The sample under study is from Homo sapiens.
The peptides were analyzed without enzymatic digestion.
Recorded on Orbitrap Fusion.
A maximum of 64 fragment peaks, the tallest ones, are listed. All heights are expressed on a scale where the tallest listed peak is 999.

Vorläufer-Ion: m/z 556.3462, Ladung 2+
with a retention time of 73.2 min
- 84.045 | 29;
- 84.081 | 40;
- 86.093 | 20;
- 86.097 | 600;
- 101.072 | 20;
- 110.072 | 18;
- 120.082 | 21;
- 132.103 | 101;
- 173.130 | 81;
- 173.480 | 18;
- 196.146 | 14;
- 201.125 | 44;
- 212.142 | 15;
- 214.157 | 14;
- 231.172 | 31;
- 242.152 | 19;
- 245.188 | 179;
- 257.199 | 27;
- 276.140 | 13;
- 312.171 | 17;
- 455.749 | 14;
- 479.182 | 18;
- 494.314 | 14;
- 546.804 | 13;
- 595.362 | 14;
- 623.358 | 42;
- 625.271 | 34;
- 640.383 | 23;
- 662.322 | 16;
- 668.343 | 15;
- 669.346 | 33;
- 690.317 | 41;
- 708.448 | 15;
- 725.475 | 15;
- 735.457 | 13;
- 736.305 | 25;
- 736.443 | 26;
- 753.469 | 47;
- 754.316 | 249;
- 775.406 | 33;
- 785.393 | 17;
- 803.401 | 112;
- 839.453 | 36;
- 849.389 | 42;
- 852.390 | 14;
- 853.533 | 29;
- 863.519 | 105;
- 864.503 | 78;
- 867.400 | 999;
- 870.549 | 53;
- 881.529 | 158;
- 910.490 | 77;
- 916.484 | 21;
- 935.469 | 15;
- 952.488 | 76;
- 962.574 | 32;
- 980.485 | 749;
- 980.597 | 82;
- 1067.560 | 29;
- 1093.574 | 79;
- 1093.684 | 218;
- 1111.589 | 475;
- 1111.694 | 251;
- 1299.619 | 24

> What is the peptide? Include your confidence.
QIIRELQVL
Posterior probability: 99%
Alternatives: none close

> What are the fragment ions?
immonium E-H2O (84.045), immonium L/I (86.097), a(1) (101.072), y(1) (132.103), a(2) (214.157), y(2) (231.172), b(2) (242.152), b(4)-NH3 (494.314), b(5)-NH3 (623.358), b(5) (640.383), a(6) (725.475), b(6)-H2O (735.457), b(6)-NH3 (736.443), b(6) (753.469), a(7) (853.533), b(7)-H2O (863.519), b(7)-NH3 (864.503), y(7) (870.549), b(7) (881.529), b(8) (980.597), parent (1111.694)
Likely co-fragmented peptide: KM[Oxidation]FSDEILL, charge 2, m/z 556.29; its peaks: y(2) (245.188), b(2) (276.140), b(5) (625.271), b(6) (754.316), b(7) (867.400), b(8) (980.485)